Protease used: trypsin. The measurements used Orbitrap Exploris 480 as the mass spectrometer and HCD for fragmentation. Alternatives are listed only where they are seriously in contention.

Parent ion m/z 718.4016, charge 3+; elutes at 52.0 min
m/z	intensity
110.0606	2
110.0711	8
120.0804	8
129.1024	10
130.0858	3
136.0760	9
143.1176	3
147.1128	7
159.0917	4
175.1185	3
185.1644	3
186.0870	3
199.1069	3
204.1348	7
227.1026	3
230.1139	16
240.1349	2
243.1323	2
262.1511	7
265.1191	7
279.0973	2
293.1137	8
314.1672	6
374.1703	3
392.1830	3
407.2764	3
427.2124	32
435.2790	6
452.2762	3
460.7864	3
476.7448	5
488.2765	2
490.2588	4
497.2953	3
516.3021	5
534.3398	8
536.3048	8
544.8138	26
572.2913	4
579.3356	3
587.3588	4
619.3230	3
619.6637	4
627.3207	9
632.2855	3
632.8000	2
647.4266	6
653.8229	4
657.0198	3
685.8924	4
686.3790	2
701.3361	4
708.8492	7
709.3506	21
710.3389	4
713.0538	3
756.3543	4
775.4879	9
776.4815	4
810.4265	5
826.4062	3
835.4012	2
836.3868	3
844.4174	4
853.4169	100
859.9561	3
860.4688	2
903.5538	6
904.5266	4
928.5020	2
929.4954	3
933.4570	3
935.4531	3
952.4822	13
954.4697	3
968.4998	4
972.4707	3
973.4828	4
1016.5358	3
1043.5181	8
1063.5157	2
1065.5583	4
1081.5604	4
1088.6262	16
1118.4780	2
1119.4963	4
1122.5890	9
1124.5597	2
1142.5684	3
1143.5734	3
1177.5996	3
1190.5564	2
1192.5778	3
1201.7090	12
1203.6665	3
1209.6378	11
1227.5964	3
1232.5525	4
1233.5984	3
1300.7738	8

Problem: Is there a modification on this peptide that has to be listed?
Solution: No.

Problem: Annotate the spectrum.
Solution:
m/z 175.1185: y1 +R
m/z 262.1511: y2 +S
m/z 490.2588: y4 +VE
m/z 627.3207: y5 +H
m/z 314.1672: y5²⁺
m/z 756.3543: y6 +E
m/z 853.4169: y7 +P
m/z 427.2124: y7²⁺
m/z 952.4822: y8 +V
m/z 476.7448: y8²⁺
m/z 1065.5583: y9 +L
m/z 1122.5890: y10 +G
m/z 810.4265: y14²⁺
m/z 859.9561: y15²⁺ +V
m/z 928.5020: y16²⁺ +H
m/z 435.2790: b4
m/z 534.3398: b5 +V
m/z 647.4266: b6 +L
m/z 775.4879: b7 +Q
m/z 903.5538: b8 +Q
m/z 452.2762: b8²⁺
m/z 516.3021: b9²⁺ +Q
m/z 1088.6262: b10 +G
m/z 544.8138: b10²⁺
m/z 1201.7090: b11 +L
m/z 1300.7738: b12 +V
m/z 374.1703: y3-NH3
m/z 835.4012: y7-H2O
m/z 836.3868: y7-NH3
m/z 935.4531: y8-NH3
m/z 536.3048: b10-NH3²⁺
m/z 407.2764: a4
m/z 186.0870: internal QG
m/z 199.1069: internal PE-CO
m/z 227.1026: internal PE
m/z 110.0711: Imm-H

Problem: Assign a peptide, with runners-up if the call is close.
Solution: LALHVLQQQGLVPEHVESR
Match confidence: 0.99

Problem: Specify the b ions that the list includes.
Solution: b4, b5, b6, b7, b8, b9, b10, b11 and b12.

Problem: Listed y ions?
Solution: y1, y2, y4, y5, y6, y7, y8, y9, y10, y14, y15 and y16.

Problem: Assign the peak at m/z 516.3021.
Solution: Identity of m/z 516.3021: b9²⁺ - the first 9 residues (LALHVLQQQ), charge 2+.